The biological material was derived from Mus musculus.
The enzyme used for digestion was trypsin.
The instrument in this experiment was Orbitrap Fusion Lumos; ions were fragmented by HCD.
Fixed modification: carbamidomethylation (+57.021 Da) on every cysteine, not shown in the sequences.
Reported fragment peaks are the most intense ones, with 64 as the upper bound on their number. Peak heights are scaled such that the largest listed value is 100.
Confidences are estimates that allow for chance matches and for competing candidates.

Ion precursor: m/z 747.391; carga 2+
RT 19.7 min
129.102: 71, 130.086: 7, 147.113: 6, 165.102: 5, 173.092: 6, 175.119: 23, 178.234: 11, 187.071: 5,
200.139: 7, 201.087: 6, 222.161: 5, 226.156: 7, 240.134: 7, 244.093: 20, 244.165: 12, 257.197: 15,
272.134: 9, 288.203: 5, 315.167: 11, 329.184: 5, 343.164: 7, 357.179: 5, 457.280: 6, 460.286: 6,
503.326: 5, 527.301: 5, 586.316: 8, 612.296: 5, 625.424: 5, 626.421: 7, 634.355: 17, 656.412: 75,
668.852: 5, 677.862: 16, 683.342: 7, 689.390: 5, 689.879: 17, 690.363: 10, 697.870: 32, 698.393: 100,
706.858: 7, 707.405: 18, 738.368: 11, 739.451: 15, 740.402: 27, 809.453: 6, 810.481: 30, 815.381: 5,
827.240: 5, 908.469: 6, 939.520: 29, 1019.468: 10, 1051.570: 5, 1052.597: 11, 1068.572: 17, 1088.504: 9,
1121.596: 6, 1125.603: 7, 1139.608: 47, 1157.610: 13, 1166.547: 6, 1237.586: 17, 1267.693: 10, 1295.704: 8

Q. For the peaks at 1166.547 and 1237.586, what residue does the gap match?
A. Peak-to-peak difference 71.039; matches alanine (A), residue mass 71.037.

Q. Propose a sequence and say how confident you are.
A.
* KKAEEAT(ph)PVTALR, probability 99%

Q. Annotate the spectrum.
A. {"698.393": "p-H3PO4++", "656.412": "y6+", "1139.608": "y11-H3PO4+", "810.481": "y8-H3PO4+", "939.520": "y9-H3PO4+", "740.402": "b7-H3PO4+", "175.119": "y1+", "634.355": "y12-H3PO4++", "1237.586": "y11+", "1068.572": "y10-H3PO4+", "257.197": "b2+", "739.451": "y7-H3PO4+", "1267.693": "y12-H3PO4+", "586.316": "b5+", "200.139": "internal KA", "683.342": "y12++", "173.092": "internal TA", "460.286": "y4+", "457.280": "b4+", "201.087": "internal AE", "908.469": "y8+", "1166.547": "y10+", "329.184": "b6++", "288.203": "y2+"}

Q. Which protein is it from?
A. Band 4.1-like protein 3 (Epb41l3, Q9WV92), residues 512 to 524; the same sequence is also encoded elsewhere (other genes: 1).

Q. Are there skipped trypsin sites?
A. missed=2; after K1 and K2.